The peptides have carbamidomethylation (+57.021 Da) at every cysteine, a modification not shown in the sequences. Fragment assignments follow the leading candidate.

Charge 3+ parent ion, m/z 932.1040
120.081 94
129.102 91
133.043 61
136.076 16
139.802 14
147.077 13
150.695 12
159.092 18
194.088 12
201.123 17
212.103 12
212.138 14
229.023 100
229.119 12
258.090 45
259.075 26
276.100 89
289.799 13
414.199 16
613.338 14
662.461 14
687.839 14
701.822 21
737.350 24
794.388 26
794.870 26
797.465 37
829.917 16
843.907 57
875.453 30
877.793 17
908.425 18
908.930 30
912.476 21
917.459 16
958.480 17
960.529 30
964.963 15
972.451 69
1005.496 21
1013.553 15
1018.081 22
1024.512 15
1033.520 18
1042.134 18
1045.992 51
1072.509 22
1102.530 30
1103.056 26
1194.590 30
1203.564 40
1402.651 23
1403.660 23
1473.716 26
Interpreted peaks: y2 +CP 276.10; b5 613.34; b7 +AL 797.47; b8 +N[Deamidated] 912.48; b9 +C 1072.51; b12 +CGL 1402.65; b12^2 701.82; b13 +A 1473.72; b13^2 737.35; b15^2 +GG 794.39; b16^2 +V 843.91; b17^2 +E 908.43; b18^2 +Q 972.45; b19^2 +F 1045.99; b20^2 +I 1102.53; b22^2 +SD 1203.56; y2-H2O 258.09; int. IS 201.12; int. LN[Deamidated] 229.12; int. GVEQ 414.20; Imm-F 120.08; Imm-C(cam) 133.04; Imm-Y 136.08; b17^2 isotope 908.93; b12 isotope 1403.66
Suggested sequence: KAIHYALN[Deamidated]CCGLAGGVEQFISDICP (high)
Modified residues: deamidation on N8
Formula: C121H188N32O38S3
Calculated monoisotopic mass: 2793.2924 Da
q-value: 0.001
Source protein: CD9 antigen (CD9, P21926)
Location: 144-168
Organism: Homo sapiens
Measured neutral mass: 2793.290 Da
Order not fixed by the main ion series: K1-Y5, A6-L7, C10-L12, S21-D22, C24-P25

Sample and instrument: The sample under study is from Homo sapiens. Conditions of this sample: material: frontal cortex; clinical group: Alzheimer's disease. Protease used: Lys-N. MS2 spectra: HCD, acquired on Orbitrap Eclipse.